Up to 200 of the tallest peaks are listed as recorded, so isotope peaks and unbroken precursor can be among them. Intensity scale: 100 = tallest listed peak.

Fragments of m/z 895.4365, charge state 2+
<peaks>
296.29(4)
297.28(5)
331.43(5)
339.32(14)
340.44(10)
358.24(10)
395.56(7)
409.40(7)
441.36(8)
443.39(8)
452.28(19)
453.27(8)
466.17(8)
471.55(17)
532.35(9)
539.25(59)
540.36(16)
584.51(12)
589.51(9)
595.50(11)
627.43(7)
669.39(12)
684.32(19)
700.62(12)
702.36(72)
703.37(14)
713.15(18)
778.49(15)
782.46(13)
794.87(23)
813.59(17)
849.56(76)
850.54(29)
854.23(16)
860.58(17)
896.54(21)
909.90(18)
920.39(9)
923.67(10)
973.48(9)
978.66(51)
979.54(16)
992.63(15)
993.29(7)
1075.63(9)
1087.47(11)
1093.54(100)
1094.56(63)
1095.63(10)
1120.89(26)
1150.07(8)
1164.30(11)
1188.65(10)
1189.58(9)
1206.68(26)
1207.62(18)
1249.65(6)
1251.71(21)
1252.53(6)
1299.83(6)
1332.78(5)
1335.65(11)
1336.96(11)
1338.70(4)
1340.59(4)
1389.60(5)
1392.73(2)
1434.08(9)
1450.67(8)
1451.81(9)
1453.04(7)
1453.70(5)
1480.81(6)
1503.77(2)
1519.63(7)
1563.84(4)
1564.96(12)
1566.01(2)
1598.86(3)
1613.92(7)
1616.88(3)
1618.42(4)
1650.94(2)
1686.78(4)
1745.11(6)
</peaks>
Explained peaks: y(3) +NYR at 452.28, y(4) +S at 539.25, y(5) +Y at 702.36, y(6) +F at 849.56, y(7) +E at 978.66, y(8) +D at 1093.54, y(9) +I at 1206.68, y(10) +E at 1335.65, y(11) +D at 1450.67, y(12) +L at 1563.84, y(12)++ at 782.46, b(5) at 584.51, b(10) at 1251.71, b(11) +S at 1338.70, y(5)-H2O at 684.32, y(8)-H2O at 1075.63, y(9)-H2O at 1188.65, b(13)-NH3 at 1598.86, y(4) 13C at 540.36, y(5) 13C at 703.37, y(6) 13C at 850.54, y(7) 13C at 979.54, y(8) 13C at 1094.56, y(9) 13C at 1207.62, b(10) 13C at 1252.53, y(11) 13C at 1451.81
Interpretation: LLLDEIDEFYSNYR
How sure: 99%
Next best: none found
Modifications: none
Monoisotopic mass: 1788.8570 Da
Mass error: +0.8 ppm
Explained intensity: 55%
Bond coverage: 10 of 13
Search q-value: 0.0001
Observed mass: 1788.858 Da
Order not fixed by the main ion series: N12-R14

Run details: Proteolysis was carried out with trypsin. Acquisition instrument: LTQ Orbitrap Velos. Low-resolution MS/MS; allow 0.5 m/z on fragment masses.